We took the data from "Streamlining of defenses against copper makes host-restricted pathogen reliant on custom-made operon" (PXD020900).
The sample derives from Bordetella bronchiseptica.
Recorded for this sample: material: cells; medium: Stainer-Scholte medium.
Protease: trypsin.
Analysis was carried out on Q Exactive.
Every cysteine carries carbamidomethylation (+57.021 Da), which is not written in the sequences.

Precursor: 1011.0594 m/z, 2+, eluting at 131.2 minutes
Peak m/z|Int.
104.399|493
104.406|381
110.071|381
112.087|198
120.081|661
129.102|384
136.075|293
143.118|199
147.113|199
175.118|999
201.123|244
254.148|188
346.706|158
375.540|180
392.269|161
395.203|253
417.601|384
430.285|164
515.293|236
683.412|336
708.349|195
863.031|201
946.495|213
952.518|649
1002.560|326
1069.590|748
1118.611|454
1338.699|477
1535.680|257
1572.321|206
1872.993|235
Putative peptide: VASGVLRPGDEVVVQPSGVR
How sure: possible, 60%
Measured neutral mass: 2020.104 Da
Labelled peaks: 112.09 imm R-NH3; 143.12 a2; 175.12 y1; 515.29 y5; 683.41 b7; 952.52 b10; 1069.59 y10; 1338.70 y13